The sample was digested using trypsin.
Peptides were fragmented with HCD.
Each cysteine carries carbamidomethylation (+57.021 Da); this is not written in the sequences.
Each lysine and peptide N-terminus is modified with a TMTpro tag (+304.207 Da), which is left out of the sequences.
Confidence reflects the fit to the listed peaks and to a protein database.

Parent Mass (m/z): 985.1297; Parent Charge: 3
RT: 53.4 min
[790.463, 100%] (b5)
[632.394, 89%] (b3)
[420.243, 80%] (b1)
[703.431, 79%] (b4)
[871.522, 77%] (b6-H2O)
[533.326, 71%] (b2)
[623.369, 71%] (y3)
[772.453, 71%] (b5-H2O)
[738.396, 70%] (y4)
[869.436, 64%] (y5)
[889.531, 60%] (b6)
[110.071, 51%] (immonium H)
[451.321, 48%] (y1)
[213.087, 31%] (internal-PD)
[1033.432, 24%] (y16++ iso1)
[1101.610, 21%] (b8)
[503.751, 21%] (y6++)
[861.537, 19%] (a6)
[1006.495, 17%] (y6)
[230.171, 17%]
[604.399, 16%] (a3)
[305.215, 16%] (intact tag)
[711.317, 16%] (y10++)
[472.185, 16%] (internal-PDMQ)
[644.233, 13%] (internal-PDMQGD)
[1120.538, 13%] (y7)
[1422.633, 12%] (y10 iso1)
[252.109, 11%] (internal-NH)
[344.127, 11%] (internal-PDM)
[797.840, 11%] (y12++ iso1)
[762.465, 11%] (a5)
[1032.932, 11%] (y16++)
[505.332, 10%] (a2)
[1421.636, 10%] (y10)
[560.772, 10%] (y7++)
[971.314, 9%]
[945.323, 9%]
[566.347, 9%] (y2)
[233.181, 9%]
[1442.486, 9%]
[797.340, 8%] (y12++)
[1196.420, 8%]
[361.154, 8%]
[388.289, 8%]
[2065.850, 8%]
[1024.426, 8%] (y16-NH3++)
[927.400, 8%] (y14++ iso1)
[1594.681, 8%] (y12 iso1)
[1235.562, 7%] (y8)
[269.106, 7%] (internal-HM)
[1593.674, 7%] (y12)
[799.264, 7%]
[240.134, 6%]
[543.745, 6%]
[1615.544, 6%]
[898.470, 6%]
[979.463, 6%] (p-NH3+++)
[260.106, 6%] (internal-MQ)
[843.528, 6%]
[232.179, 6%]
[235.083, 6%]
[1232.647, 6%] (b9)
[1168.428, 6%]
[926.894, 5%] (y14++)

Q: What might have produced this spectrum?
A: DLVASVPDMQGDGEDNHMDGDK - 99%

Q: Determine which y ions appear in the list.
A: y1, y2, y3, y4, y5, y6, y7, y8, y10, y12, y14 and y16.

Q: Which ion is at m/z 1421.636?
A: m/z 1421.636 = y10; the last 10 residues (GEDNHMDGDK), charge 1+.

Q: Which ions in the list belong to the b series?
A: b1, b2, b3, b4, b5, b6, b8 and b9.

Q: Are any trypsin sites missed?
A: No.